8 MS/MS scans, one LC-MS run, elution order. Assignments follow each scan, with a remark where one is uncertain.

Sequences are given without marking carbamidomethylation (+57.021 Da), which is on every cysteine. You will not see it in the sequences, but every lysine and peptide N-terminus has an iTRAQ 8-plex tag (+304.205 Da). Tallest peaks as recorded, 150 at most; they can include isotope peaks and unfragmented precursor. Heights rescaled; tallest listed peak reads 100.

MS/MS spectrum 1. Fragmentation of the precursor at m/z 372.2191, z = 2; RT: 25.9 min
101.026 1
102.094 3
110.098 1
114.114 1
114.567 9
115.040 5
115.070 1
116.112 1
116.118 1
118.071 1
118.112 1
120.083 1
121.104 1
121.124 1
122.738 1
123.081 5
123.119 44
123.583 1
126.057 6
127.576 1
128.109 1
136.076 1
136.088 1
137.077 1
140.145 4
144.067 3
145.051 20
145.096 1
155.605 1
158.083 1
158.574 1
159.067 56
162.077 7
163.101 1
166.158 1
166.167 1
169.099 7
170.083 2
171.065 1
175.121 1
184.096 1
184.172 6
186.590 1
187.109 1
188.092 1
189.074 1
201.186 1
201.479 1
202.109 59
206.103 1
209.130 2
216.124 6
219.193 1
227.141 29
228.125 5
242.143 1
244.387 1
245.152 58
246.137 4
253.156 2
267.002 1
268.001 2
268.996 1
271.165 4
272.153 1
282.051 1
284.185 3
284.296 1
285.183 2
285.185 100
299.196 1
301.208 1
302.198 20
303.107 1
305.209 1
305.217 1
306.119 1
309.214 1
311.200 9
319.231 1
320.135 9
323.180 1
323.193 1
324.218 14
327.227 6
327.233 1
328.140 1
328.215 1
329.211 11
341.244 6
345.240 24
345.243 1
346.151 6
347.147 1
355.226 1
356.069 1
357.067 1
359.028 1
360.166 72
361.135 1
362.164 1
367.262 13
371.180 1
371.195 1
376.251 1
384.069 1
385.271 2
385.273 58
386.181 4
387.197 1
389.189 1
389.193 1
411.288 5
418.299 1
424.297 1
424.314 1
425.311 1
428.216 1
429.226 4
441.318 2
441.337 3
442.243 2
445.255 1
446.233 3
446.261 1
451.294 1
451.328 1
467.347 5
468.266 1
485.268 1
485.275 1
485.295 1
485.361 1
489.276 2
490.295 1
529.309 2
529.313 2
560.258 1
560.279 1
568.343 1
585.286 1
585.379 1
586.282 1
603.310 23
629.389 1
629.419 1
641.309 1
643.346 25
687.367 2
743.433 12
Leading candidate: not identified

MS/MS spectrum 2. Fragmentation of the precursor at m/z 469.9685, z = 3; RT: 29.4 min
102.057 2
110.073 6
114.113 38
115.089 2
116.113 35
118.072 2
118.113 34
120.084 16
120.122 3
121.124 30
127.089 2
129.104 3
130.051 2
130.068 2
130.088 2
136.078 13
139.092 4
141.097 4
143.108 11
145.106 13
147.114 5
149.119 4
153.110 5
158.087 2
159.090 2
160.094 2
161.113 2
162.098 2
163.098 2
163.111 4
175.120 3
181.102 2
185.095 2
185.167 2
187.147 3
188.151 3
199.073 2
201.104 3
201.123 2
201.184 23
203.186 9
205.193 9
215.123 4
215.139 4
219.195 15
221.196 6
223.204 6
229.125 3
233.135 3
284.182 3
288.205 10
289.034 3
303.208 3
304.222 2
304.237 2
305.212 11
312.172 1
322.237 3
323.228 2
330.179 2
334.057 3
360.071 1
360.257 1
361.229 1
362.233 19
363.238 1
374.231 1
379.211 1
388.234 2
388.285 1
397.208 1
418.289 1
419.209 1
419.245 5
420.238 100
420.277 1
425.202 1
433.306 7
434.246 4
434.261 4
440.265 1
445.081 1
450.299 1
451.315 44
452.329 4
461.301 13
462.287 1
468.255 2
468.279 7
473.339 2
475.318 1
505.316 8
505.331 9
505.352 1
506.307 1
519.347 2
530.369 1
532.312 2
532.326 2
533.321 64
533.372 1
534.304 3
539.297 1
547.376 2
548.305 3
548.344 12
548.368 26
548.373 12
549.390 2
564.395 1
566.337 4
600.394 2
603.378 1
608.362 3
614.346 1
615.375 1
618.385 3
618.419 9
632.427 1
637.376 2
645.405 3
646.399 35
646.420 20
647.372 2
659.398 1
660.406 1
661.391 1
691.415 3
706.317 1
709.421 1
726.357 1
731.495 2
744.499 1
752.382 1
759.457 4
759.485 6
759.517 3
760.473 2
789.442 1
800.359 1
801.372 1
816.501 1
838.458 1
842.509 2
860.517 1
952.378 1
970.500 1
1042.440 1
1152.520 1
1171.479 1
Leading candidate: DLLLTPK, low, 40% or DLILTPK, low, 40%
I/L variants: identical fragment masses.
Interpreted peaks, taking the likeliest candidate:
451.315 → y1
548.373 → y2
420.238 → b1
533.321 → b2
646.399 → b3
759.485 → b4
433.306 → y1-H2O
744.499 → y4-H2O
842.509 → b5-H2O
505.331 → a2
618.419 → a3
731.495 → a4
305.212 → intact tag
114.113 → tag reporter
116.113 → tag reporter
118.113 → tag reporter
120.122 → tag reporter

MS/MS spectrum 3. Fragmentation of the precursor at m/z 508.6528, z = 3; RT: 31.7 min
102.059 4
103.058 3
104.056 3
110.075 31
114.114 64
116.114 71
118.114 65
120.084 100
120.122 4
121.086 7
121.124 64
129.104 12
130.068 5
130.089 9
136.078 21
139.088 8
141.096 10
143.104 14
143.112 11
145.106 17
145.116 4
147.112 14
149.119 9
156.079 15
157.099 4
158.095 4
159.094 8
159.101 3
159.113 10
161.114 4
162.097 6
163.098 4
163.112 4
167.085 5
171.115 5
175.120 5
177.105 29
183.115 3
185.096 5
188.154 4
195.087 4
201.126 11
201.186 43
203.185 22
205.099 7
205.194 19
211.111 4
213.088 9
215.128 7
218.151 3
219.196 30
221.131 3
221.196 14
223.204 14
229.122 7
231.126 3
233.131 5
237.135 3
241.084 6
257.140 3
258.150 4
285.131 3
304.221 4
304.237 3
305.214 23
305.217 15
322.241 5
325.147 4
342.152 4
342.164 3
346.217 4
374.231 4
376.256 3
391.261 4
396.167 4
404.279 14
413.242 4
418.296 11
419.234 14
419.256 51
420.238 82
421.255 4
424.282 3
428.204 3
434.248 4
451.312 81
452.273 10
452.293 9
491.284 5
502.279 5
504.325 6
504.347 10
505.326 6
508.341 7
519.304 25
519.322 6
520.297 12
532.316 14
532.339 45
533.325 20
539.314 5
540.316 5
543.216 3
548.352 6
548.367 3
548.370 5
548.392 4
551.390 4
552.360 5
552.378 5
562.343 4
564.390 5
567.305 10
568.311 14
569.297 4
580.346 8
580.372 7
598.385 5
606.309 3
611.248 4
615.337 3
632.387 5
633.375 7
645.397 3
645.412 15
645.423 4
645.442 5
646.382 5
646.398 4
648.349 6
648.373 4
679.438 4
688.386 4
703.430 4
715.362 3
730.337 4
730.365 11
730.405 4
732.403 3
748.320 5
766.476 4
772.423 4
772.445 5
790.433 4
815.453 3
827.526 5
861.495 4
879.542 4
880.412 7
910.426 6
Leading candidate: unidentified

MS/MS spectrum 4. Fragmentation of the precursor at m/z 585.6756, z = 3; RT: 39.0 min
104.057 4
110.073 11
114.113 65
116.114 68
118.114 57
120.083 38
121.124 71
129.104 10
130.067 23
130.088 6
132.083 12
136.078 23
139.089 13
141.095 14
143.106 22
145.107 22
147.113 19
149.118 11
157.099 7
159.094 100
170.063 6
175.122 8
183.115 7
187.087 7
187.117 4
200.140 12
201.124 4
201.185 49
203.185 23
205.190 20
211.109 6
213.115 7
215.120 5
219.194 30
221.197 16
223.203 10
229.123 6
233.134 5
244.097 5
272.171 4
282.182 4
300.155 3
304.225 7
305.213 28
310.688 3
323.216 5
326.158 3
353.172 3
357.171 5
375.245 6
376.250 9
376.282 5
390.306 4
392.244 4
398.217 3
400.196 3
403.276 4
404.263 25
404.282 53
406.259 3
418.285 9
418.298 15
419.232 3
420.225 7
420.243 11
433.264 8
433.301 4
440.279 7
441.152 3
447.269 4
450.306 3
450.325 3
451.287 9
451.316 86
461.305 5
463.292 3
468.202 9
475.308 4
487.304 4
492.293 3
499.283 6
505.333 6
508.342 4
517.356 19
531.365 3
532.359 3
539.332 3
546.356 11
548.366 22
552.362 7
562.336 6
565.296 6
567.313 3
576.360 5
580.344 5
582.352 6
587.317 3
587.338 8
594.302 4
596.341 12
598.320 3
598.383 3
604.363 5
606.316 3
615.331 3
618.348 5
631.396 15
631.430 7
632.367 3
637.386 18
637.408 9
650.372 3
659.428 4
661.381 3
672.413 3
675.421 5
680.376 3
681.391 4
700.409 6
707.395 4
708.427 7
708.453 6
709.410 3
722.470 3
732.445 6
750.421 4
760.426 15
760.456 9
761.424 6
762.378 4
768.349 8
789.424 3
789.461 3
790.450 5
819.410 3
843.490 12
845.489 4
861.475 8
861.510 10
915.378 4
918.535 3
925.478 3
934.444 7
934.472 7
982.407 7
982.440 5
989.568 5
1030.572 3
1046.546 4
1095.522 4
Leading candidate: VINETWAWK, high, 85%
Matched intensity: 33%; Cleavages seen: 8 of 8; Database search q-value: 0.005; Protein match: Hypoxia up-regulated protein 1 (HYOU1, A0ABI7ZPE1)
Interpreted peaks:
451.316 → y1
637.408 → y2
708.427 → y3
404.282 → b1
517.356 → b2
631.396 → b3
760.456 → b4
861.510 → b5
310.688 → y2-NH3++
843.490 → b5-H2O
376.282 → a1
159.094 → W immonium
305.213 → intact tag
114.113 → tag reporter
116.114 → tag reporter
118.114 → tag reporter

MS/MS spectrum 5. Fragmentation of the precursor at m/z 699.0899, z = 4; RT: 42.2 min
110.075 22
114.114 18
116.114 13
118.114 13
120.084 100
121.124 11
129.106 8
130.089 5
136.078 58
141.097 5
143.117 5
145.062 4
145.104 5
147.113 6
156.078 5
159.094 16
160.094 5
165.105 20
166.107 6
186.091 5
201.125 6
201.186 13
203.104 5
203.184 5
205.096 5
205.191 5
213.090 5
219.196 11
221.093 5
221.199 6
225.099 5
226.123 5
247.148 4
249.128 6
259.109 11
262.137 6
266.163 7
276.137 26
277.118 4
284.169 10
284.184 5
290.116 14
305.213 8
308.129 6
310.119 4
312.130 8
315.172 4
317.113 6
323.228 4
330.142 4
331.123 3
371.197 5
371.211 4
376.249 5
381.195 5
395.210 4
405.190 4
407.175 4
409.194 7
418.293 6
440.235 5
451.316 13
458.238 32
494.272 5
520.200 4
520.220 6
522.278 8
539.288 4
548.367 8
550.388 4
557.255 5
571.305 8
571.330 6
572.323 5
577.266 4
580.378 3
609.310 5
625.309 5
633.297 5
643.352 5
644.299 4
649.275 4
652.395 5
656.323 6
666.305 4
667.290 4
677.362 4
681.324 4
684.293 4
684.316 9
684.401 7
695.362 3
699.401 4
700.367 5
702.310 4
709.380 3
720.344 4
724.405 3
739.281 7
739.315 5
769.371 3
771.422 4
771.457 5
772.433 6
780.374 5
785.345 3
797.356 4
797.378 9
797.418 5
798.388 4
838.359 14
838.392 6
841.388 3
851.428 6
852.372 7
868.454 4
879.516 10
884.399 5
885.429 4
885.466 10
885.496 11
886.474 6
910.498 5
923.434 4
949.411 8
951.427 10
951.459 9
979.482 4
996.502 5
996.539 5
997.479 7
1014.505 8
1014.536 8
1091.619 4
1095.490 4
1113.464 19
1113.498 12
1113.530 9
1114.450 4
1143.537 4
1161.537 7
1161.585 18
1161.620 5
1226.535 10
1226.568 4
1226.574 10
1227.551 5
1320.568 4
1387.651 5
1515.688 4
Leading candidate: none found

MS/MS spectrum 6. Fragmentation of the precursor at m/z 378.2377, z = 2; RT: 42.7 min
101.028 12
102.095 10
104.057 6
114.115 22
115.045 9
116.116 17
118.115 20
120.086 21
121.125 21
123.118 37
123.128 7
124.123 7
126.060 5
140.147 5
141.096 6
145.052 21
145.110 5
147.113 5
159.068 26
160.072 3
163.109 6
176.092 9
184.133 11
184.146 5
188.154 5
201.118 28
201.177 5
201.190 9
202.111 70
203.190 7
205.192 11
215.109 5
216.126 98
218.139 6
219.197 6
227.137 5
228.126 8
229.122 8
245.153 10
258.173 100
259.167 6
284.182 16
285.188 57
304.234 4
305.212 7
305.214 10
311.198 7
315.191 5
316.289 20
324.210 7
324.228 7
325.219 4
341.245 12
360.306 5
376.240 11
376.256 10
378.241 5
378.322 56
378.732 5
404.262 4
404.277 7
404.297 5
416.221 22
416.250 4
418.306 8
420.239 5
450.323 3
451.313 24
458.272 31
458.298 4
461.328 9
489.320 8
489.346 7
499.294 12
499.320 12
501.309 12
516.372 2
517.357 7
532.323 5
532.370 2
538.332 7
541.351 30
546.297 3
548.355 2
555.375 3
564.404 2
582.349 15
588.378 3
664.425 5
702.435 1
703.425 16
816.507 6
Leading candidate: unassigned

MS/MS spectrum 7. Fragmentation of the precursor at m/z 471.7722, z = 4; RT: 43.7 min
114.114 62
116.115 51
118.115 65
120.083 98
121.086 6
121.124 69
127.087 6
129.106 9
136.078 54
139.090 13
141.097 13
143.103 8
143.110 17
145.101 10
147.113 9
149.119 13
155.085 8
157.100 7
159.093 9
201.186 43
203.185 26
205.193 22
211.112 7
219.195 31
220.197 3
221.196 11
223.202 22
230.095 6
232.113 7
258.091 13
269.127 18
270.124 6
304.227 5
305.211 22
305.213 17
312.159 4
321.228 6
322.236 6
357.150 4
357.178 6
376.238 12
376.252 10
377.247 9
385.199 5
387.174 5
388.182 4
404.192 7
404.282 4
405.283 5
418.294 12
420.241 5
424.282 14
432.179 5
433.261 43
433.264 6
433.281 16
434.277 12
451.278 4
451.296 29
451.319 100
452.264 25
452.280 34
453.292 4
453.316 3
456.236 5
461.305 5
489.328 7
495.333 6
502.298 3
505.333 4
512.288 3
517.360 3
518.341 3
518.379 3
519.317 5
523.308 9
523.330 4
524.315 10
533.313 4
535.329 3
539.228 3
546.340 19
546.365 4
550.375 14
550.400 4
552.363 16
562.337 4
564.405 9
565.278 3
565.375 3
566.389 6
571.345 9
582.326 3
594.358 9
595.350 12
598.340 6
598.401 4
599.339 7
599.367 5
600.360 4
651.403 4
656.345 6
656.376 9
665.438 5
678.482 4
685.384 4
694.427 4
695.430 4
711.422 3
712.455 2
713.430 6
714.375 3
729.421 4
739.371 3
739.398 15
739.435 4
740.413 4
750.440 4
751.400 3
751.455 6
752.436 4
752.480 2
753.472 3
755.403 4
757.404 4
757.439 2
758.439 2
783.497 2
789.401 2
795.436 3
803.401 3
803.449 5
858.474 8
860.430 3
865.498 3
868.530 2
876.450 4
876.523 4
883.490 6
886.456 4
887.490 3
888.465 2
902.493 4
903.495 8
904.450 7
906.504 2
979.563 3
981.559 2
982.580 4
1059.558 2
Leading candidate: none found

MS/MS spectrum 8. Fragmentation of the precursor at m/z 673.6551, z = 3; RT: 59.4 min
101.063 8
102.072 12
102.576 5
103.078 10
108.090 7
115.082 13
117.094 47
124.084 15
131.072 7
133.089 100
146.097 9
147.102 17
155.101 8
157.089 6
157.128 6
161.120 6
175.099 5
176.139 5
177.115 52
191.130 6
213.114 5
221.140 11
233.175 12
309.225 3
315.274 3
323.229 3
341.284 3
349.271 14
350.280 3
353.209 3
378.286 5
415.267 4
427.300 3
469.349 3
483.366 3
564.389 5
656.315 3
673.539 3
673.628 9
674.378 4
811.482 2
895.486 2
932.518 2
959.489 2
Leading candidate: not identified

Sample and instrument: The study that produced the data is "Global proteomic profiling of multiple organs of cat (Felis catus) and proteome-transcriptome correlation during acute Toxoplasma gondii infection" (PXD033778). This sample is of Felis catus origin. Experimental condition: time: 7 days post-infection. Proteolysis: trypsin. The peptides were measured on TripleTOF 5600.